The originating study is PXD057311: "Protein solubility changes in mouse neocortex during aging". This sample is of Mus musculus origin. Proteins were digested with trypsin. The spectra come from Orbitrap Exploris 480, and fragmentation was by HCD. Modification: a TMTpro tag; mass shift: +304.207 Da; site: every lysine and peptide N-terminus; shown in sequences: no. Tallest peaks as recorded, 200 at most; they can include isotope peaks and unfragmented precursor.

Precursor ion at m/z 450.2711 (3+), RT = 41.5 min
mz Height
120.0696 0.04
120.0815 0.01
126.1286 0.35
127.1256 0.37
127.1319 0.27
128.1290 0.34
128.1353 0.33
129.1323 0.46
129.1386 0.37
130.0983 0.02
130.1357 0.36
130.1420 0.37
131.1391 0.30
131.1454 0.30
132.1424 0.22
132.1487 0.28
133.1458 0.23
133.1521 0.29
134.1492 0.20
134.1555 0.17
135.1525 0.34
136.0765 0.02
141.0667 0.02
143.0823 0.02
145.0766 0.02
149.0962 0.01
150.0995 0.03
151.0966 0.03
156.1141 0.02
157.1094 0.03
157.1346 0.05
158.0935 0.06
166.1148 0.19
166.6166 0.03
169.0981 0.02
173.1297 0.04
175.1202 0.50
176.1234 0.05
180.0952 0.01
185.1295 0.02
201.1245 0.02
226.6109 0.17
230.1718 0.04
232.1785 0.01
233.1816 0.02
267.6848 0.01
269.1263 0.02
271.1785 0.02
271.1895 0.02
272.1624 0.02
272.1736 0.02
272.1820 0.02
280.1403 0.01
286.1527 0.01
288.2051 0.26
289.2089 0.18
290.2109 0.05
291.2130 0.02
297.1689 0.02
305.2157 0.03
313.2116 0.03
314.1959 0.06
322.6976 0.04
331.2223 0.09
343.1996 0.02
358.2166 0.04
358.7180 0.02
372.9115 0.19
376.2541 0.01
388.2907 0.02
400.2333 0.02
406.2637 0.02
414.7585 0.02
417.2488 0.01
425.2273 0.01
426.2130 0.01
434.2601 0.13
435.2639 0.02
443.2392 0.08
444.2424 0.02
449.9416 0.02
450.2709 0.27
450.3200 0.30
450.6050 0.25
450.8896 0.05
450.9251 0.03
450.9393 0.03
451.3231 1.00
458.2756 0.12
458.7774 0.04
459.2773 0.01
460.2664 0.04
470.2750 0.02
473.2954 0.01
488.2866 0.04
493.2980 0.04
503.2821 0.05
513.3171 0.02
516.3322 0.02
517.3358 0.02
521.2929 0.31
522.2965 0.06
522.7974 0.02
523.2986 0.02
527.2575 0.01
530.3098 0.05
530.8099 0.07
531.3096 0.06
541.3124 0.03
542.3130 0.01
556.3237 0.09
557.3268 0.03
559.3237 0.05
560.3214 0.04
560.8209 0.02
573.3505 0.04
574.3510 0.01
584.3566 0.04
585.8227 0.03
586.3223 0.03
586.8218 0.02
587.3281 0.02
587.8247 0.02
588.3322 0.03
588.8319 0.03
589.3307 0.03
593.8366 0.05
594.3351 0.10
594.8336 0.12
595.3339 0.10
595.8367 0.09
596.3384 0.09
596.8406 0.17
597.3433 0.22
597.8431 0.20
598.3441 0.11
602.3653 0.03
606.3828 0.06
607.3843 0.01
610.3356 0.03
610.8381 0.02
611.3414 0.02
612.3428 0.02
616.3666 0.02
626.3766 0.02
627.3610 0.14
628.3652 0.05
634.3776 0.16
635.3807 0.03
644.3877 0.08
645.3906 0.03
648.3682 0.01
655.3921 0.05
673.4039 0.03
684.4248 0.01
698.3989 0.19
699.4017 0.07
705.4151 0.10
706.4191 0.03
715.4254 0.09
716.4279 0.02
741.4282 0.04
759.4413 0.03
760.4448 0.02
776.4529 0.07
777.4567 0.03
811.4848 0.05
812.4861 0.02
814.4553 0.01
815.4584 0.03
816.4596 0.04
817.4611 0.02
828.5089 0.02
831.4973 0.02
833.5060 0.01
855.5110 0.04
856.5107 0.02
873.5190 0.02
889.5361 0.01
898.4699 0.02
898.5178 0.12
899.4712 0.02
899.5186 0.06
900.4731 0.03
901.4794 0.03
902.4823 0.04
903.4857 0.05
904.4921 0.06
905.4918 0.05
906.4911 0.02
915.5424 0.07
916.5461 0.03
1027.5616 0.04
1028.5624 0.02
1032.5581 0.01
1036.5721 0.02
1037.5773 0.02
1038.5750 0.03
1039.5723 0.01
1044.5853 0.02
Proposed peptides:
  ESLAAIERR | 99%
Mods: only the fixed ones
Chemical formula: C51[13C]7H102N16[15N]2O18
Theoretical neutral mass: 1347.7795 Da
Explained intensity: 64%
Cleavages seen: 8 of 8
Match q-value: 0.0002
Protein: Sodium channel protein type 1 subunit alpha (Scn1a, A2APX8)
Protein's organism: Mus musculus
Peak assignments: 126.1286 reporter ion, 127.1256 reporter ion, 127.1319 reporter ion, 128.1290 reporter ion, 128.1353 reporter ion, 129.1323 reporter ion, 129.1386 reporter ion, 130.1357 reporter ion, 130.1420 reporter ion, 131.1391 reporter ion, 131.1454 reporter ion, 132.1424 reporter ion, 132.1487 reporter ion, 133.1458 reporter ion, 133.1521 reporter ion, 134.1492 reporter ion, 134.1555 reporter ion, 135.1525 reporter ion, 143.0823 int AA, 157.1094 y1-18, 157.1346 int LA-28, 158.0935 y1-17, 166.1148 y2^2, 166.6166 y2^2 M+1, 173.1297 int SL-28, 175.1202 y1, 176.1234 y1 M+1, 185.1295 int LA, 201.1245 int SL, 272.1624 int SLA, 286.1527 int ER, 305.2157 cleaved tag, 313.2116 y2-18, 314.1959 y2-17, 322.6976 y5^2, 331.2223 y2, 343.1996 int SLAA, 358.2166 y6^2, 358.7180 y6^2 M+1, 406.2637 a1, 414.7585 y7^2, 434.2601 b1, 435.2639 b1 M+1, 443.2392 y3-17, 444.2424 y3-17 M+1, 450.2709 parent^3, 450.6050 parent^3 M+1, 450.9393 parent^3 M+2, 458.2756 y8^2, 458.7774 y8^2 M+1, 459.2773 y8^2 M+2, 460.2664 y3, 470.2750 int AIER, 493.2980 a2, 503.2821 b2-18, 521.2929 b2, 522.2965 b2 M+1, 523.2986 b2 M+2, 556.3237 y4-17, 557.3268 y4-17 M+1, 573.3505 y4, 574.3510 y4 M+1, 606.3828 a3, 607.3843 a3 M+1, 616.3666 b3-18, 626.3766 y5-18, 627.3610 y5-17, 628.3652 y5-17 M+1, 634.3776 b3, 635.3807 b3 M+1, 644.3877 y5, 645.3906 y5 M+1, 698.3989 y6-17, 699.4017 y6-17 M+1, 705.4151 b4, 706.4191 b4 M+1, 715.4254 y6, 716.4279 y6 M+1, 776.4529 b5, 777.4567 b5 M+1, 811.4848 y7-17, 812.4861 y7-17 M+1, 828.5089 y7, 889.5361 b6, 898.5178 y8-17, 899.5186 y8-17 M+1, 915.5424 y8, 916.5461 y8 M+1